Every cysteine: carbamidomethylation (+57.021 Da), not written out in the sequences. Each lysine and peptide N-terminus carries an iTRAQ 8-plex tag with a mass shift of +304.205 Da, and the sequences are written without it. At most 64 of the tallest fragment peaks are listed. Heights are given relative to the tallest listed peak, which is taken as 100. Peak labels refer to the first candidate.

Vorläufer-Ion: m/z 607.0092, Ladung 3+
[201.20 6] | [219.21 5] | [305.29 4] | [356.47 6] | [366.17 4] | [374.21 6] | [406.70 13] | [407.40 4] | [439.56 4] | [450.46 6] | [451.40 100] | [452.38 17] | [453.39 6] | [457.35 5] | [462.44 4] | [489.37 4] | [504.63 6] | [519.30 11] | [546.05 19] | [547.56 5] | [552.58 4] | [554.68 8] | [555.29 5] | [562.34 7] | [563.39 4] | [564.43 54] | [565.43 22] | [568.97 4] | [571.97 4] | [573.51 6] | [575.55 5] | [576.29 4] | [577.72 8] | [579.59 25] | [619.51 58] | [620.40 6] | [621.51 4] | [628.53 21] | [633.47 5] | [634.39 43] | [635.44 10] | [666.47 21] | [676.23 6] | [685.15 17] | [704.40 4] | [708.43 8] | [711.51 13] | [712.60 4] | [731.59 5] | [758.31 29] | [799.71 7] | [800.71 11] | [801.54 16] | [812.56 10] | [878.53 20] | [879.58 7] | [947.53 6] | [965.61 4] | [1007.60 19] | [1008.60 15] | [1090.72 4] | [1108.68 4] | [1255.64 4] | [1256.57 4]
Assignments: 451.40 is y_1 | 564.43 is y_2 | 711.51 is y_3 | 356.47 is y_3++ | 812.56 is y_4 | 406.70 is y_4++ | 519.30 is b_2 | 634.39 is b_3 | 731.59 is b_4 | 878.53 is b_5 | 1007.60 is b_6 | 1108.68 is b_7 | 1255.64 is b_8 | 628.53 is b_8++ | 685.15 is b_9++ | 1090.72 is b_7-H2O | 546.05 is b_7-H2O++ | 619.51 is b_8-H2O++ | 452.38 is y_1 iso1 | 565.43 is y_2 iso1 | 635.44 is b_3 iso1 | 712.60 is y_3 iso1 | 879.58 is b_5 iso1 | 1008.60 is b_6 iso1 | 1256.57 is b_8 iso1
Top candidate: TLDPFETM[Oxidation]LK
P(correct): 99%
Modified residues: oxidation on M8
Molecular formula: C68[13C]14H135N17[15N]2O24S
Theoretical neutral mass: 1818.0058 Da
Precursor mass error: -0.0 ppm
Explained intensity: 64%
Backbone bonds with an ion: 8 of 9
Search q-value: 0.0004
Measured neutral mass: 1818.006 Da
Residues whose order the peaks leave open: T1-L2

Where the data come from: Material from Rattus rattus was analysed. Experimental condition: material: INS-1E insulinoma cells; strain: INS-1E. Digestion protease: trypsin. Peptides were fragmented with CID and the spectra were recorded on LTQ Orbitrap Velos. Low-resolution MS/MS; allow 0.5 m/z on fragment masses.